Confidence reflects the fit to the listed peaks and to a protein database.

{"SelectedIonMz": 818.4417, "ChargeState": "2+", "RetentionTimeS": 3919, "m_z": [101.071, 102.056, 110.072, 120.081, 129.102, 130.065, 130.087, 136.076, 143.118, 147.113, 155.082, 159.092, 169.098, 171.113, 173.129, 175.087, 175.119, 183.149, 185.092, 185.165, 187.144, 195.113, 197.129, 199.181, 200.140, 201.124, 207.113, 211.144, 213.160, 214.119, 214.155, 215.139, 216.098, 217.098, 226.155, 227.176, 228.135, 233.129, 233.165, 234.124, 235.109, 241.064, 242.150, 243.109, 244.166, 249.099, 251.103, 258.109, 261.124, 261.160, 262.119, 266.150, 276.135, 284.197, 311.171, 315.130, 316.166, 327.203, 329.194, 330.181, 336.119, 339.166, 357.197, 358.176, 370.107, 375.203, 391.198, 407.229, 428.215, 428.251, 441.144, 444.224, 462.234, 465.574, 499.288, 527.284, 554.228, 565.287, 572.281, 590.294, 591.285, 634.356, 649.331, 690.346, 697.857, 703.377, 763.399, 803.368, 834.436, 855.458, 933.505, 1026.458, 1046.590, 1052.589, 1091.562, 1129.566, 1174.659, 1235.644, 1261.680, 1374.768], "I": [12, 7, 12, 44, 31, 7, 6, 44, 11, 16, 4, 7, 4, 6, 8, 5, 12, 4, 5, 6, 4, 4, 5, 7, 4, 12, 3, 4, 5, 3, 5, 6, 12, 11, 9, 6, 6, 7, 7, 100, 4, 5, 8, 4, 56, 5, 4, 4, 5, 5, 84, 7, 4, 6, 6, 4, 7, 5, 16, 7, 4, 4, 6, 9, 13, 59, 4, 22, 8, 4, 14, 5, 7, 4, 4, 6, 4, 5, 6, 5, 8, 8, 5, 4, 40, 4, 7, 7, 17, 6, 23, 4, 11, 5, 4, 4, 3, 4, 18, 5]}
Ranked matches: {"NFISQIVAENLYPK": "99%"}
PTMs: none; Precursor mass error: +1.2 ppm; Share of listed intensity explained: 68%; Protein: Torsin-1B (Tor1b, Q9ER41); Protein positions: 116-129; Taxon: Mus musculus; Stretches of unproven order: N1-F2, N10-L11
Ions assigned:
- immonium Q, 101.071
- immonium E, 102.056
- immonium F, 120.081
- y1-H2O, 129.102
- y1-NH3, 130.087
- immonium Y, 136.076
- int. VA-CO, 143.118
- y1, 147.113
- int. VA, 171.113
- int. IS-CO, 173.129
- int. IV-CO, 185.165
- int. NL-CO, 200.140
- int. IS, 201.124
- int. IV, 213.160
- int. QI-CO, 214.155
- int. SQ, 216.098
- y2-H2O, 226.155
- int. NL, 228.135
- int. YP-CO, 233.129
- int. FI-CO, 233.165
- a2, 234.124
- int. QI, 242.150
- y2, 244.166
- int. YP, 261.124
- int. FI, 261.160
- b2, 262.119
- int. IVA, 284.197
- int. AEN, 315.130
- b3-NH3, 358.176
- b3, 375.203
- int. NLY, 391.198
- y3, 407.229
- int. AENL, 428.215
- int. SQIV, 428.251
- b4-H2O, 444.224
- b4, 462.234
- b5-H2O, 572.281
- b5, 590.294
- y5, 634.356
- b6, 703.377
- y6, 763.399
- y7, 834.436
- y8, 933.505
- y9, 1046.590
- y11, 1261.680
- y12, 1374.768
Likely interfering peptide: QHEDFVWLHDTLTETTDYAGLIIPPAPTKPDFDGPR, charge 5, m/z 819.41; its peaks: y1 175.119, y3 329.194, y5 591.285, y7 803.368, y10 1129.566

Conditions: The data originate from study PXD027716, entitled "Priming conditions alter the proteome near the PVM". Sample source (organism): Mus musculus. Recorded for this sample: strain: T. gondii ME49 expressing GFP and luciferase; material: bone marrow-derived dendritic cells; treatment: Toxoplasma gondii infection; time: 2 h post-infection. Cleaved with trypsin. Tandem mass spectra were obtained on Q Exactive HF by means of HCD fragmentation.